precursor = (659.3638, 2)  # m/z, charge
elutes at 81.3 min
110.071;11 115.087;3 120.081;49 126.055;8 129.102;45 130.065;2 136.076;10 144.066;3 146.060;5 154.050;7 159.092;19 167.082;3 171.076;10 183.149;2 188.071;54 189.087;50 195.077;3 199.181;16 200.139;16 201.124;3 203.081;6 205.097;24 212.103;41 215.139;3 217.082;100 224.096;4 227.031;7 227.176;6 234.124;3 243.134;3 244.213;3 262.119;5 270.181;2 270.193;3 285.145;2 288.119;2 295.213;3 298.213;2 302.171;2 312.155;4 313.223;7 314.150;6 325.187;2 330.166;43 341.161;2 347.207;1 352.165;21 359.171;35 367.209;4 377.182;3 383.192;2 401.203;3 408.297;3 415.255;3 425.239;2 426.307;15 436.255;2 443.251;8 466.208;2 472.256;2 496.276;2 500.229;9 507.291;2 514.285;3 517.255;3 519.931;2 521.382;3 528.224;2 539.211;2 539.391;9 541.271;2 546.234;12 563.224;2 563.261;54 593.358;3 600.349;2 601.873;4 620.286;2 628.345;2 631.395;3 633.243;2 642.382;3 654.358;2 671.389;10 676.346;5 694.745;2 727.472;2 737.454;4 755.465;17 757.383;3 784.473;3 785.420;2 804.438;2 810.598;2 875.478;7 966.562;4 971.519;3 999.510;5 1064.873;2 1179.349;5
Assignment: SELIAKIPNFW
Reliability: very strong, 99%
Mods: none | Elemental formula: C64H96N14O16 | Explained intensity: 65% | Cleavages seen: 9 of 10 | Protein match: Protein SET (SET, Q01105) | Location: 85-95 | Protein's organism: Homo sapiens | Precursor neutral mass: 1316.713 Da
Fragment annotation: y1 at 205.097, y2 at 352.165, y3 at 466.208, y4 at 563.261, y5 at 676.346, y6 at 804.438, y7 at 875.478, b2 at 217.082, b3 at 330.166, b4 at 443.251, b5 at 514.285, b6 at 642.382, b7 at 755.465, b9 at 966.562, y4-NH3 at 546.234, b3-H2O at 312.155, b4-H2O at 425.239, b5-H2O at 496.276, b7-H2O at 737.454, a2 at 189.087, a3 at 302.171, a4 at 415.255, a7 at 727.472, internal LI-CO at 199.181, internal AK at 200.139, internal PN at 212.103, internal EL-CO at 215.139, internal LI at 227.176, internal NF-CO at 234.124, internal EL at 243.134, internal NF at 262.119, internal LIA at 298.213, internal IAK at 313.223, internal IPN at 325.187, internal PNF at 359.171, internal LIAK at 426.307, internal IPNF at 472.256, F immonium at 120.081, W immonium at 159.092

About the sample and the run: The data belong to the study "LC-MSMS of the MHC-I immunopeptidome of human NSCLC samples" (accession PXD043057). Source organism: Homo sapiens. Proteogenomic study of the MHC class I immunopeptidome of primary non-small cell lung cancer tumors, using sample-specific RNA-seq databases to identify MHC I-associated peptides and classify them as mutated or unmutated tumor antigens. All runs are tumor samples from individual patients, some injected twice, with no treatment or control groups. The sample: material: lung tumor tissue; clinical group: non-small cell lung carcinoma; extract: MHC class I immunoprecipitation (W6/32), eluted peptides. Data were acquired on peptides that had not been treated with a protease. Acquisition instrument: orbitrap.